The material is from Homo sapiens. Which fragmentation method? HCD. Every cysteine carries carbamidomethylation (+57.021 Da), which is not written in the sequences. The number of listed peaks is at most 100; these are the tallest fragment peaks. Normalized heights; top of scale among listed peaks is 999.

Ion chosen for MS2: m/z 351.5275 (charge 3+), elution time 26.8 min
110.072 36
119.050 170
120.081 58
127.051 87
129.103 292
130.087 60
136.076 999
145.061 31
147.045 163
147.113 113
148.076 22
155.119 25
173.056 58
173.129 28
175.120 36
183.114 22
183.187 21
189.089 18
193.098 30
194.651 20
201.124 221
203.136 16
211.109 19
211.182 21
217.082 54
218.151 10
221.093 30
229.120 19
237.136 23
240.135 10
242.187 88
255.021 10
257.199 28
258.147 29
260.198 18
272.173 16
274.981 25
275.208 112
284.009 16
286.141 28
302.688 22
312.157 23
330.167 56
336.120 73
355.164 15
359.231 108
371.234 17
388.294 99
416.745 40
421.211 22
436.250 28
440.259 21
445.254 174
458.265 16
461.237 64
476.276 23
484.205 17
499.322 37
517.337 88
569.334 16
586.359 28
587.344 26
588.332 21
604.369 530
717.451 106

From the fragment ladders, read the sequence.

Since the precursor at m/z 351.5275 has charge 3+, its neutral mass is 1051.561 Da.

y fragments, read from the C-terminus, starting with one water and one proton (19.018):
y1 147.113: +128.095 = K
y2 275.208: +128.095 = K
y3 388.294: +113.086 = L/I
y4 517.337: +129.043 = E
y5 604.369: +87.032 = S
y6 717.451: +113.082 = L/I
Last y -> MH+ (whole peptide): 335.12 = a gap that this step does not resolve

Start at 1.007 (a proton) and follow the b series from the N-terminus:
b2 221.093: +220.086 = perhaps G + Y (order unknown)
b3 336.120: +115.027 = D

Result: [220.086 Da]DLSELKK, incomplete where a mass is shown. Each L may be isoleucine.

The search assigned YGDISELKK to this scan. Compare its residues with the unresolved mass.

- YG: calculated 220.085, observed 220.086
Whole peptide: calculated 1051.555 Da, measured 1051.561.

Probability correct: 0.99
Matched peaks: Y immonium (136.076); y5 (604.369); y1-H2O (129.103); int IS (201.124); y8++ (445.254); y1 (147.113); y2 (275.208); y6++ (359.231); y6 (717.451); y3 (388.294); int LK (242.187); y4 (517.337); b3 (336.120); y1-NH3 (130.087); int GD (173.056); int ISE (330.167); int SE (217.082); y7++ (416.745); y4-H2O (499.322); int GD-CO (145.061); b2 (221.093); a2 (193.098); y8-H2O++ (436.250); y5-H2O (586.359); int IS-CO (173.129); y2-H2O (257.199); int GDI (286.141); y5-NH3 (587.344); int ISE-H2O (312.157); int IS-H2O (183.114); y5++ (302.688); y3++ (194.651); int DI (229.120); int SE-CO (189.089); int SELK (458.265)